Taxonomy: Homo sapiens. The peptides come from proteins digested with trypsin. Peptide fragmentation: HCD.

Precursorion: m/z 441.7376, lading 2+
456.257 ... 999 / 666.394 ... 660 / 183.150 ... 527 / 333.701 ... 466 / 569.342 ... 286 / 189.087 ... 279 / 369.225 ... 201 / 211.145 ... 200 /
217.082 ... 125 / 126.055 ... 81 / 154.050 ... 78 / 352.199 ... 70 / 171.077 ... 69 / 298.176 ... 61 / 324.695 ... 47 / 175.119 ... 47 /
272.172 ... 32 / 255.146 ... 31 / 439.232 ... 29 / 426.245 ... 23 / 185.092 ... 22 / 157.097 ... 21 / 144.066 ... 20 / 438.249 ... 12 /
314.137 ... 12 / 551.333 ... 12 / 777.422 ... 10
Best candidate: SEPISPPR
ID confidence: 99%
Matched intensity: 94%
Peak annotations: int SP-CO = 157.097, y1 = 175.119, int PI-CO = 183.150, int SP = 185.092, a2 = 189.087, int PI = 211.145, b2 = 217.082, y2-NH3 = 255.146, y2 = 272.172, int PIS = 298.176, b3 = 314.137, y6-H2O++ = 324.695, y6++ = 333.701, y3-NH3 = 352.199, y3 = 369.225, y4-H2O = 438.249, y4-NH3 = 439.232, y4 = 456.257, y5-H2O = 551.333, y5 = 569.342, y6 = 666.394, y7-H2O = 777.422